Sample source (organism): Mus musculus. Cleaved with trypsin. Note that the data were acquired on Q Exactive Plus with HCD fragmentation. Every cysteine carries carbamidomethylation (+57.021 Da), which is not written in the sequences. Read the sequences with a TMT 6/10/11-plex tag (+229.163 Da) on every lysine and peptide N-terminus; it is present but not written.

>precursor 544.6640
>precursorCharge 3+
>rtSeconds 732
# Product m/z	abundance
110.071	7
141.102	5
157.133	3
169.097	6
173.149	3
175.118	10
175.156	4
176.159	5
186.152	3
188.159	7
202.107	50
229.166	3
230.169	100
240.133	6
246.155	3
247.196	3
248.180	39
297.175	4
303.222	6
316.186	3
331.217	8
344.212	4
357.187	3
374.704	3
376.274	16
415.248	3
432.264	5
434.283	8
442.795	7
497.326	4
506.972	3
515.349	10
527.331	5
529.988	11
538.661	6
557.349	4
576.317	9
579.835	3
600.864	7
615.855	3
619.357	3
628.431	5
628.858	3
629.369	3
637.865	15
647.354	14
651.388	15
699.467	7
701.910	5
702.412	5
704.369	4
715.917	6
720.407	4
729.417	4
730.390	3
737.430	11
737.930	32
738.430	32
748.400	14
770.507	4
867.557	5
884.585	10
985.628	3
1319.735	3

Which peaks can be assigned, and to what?
tag ion: 230.17
int. PAA: 240.13
a1: 303.22
b1: 331.22
y1: 376.27
b2: 432.26
y6-17(2+): 434.28
y6(2+): 442.80
y2-17: 515.35
parent-18(3+): 538.66
y9(2+): 557.35
b4: 576.32
y10(2+): 600.86
a5: 619.36
y3-17: 628.43
b11(2+): 628.86
b5: 647.35
y11(2+): 651.39
y4-17: 699.47
a6: 720.41
b6-18: 730.39
b6: 748.40
y5-17: 770.51
y6-17: 867.56
y6: 884.59
y7: 985.63

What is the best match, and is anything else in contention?
1. TTSGATPAAIRK, probability 0.99

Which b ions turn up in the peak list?
b1, b2, b4, b5, b6 and b11.

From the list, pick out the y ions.
y1, y6, y7, y9, y10 and y11.

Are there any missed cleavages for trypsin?
1, C-terminal to R11.

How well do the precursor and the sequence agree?
We calculate m/z 544.6663, so the error is -4.3 ppm.